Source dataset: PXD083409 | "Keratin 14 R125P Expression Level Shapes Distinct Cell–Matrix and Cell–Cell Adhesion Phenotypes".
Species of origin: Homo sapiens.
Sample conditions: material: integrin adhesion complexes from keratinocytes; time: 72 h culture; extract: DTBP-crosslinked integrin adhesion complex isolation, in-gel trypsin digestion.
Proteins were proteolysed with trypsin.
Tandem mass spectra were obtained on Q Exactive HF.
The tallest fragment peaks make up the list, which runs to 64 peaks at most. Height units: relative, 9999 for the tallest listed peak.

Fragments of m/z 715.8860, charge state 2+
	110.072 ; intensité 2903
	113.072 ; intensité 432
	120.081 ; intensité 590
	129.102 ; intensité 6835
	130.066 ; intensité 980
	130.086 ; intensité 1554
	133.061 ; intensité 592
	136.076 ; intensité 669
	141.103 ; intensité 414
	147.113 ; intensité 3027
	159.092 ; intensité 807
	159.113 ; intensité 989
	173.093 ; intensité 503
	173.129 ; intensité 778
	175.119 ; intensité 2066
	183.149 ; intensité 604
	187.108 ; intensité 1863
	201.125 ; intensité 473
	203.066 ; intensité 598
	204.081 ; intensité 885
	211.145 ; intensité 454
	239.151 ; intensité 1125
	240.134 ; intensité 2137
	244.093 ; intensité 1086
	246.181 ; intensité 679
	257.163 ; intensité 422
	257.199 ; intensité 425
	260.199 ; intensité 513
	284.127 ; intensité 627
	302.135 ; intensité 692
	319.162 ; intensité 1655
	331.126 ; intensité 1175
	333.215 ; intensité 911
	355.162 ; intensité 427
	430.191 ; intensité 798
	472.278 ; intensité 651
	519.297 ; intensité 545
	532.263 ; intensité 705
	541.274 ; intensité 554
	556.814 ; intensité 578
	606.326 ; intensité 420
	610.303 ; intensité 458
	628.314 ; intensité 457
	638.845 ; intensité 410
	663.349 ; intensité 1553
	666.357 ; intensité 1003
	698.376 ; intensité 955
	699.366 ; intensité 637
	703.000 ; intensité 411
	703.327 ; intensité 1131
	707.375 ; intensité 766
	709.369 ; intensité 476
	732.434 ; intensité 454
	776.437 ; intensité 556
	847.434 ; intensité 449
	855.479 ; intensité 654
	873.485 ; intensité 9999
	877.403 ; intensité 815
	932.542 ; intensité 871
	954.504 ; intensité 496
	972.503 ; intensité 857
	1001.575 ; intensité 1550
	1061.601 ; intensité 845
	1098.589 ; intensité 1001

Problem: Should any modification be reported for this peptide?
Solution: No modifications to list.

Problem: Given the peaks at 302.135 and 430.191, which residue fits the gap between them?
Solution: The separation is 128.056, consistent with glutamine (Q) at residue mass 128.059.

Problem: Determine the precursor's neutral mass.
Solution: Applying (m/z − 1.00728) × 2 yields 1429.757 Da.

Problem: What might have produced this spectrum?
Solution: VSDQKPLGSWSVK - near certain

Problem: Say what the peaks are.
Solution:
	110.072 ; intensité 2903 ?
	113.072 ; intensité 432 ?
	120.081 ; intensité 590 ?
	129.102 ; intensité 6835 y1-H2O
	130.066 ; intensité 980 ?
	130.086 ; intensité 1554 y1-NH3
	133.061 ; intensité 592 ?
	136.076 ; intensité 669 ?
	141.103 ; intensité 414 ?
	147.113 ; intensité 3027 y1
	159.092 ; intensité 807 imm W
	159.113 ; intensité 989 a2
	173.093 ; intensité 503 ?
	173.129 ; intensité 778 ?
	175.119 ; intensité 2066 ?
	183.149 ; intensité 604 int(PL-CO)
	187.108 ; intensité 1863 b2
	201.125 ; intensité 473 ?
	203.066 ; intensité 598 int(SD)
	204.081 ; intensité 885 ?
	211.145 ; intensité 454 int(PL)
	239.151 ; intensité 1125 ?
	240.134 ; intensité 2137 ?
	244.093 ; intensité 1086 int(DQ)
	246.181 ; intensité 679 y2
	257.163 ; intensité 422 int(QK)
	257.199 ; intensité 425 ?
	260.199 ; intensité 513 ?
	284.127 ; intensité 627 b3-H2O
	302.135 ; intensité 692 b3
	319.162 ; intensité 1655 ?
	331.126 ; intensité 1175 int(SDQ)
	333.215 ; intensité 911 y3
	355.162 ; intensité 427 ?
	430.191 ; intensité 798 b4
	472.278 ; intensité 651 ?
	519.297 ; intensité 545 y4
	532.263 ; intensité 705 ?
	541.274 ; intensité 554 b10-NH3++
	556.814 ; intensité 578 y10-NH3++
	606.326 ; intensité 420 y5
	610.303 ; intensité 458 ?
	628.314 ; intensité 457 int(PLGSWS)
	638.845 ; intensité 410 ?
	663.349 ; intensité 1553 y6
	666.357 ; intensité 1003 y12++
	698.376 ; intensité 955 ?
	699.366 ; intensité 637 ?
	703.000 ; intensité 411 ?
	703.327 ; intensité 1131 ?
	707.375 ; intensité 766 precursor-NH3++
	709.369 ; intensité 476 ?
	732.434 ; intensité 454 ?
	776.437 ; intensité 556 y7
	847.434 ; intensité 449 ?
	855.479 ; intensité 654 y8-H2O
	873.485 ; intensité 9999 y8
	877.403 ; intensité 815 ?
	932.542 ; intensité 871 ?
	954.504 ; intensité 496 ?
	972.503 ; intensité 857 ?
	1001.575 ; intensité 1550 y9
	1061.601 ; intensité 845 ?
	1098.589 ; intensité 1001 ?

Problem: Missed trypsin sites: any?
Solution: No missed sites.

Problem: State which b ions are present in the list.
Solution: b2, b3 and b4.

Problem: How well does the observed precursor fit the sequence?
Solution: Theoretical m/z 715.8855; mass error +0.6 ppm.

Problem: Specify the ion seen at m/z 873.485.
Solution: The peak at m/z 873.485 is assigned to y8, which represents the last 8 residues (PLGSWSVK), charge 1+.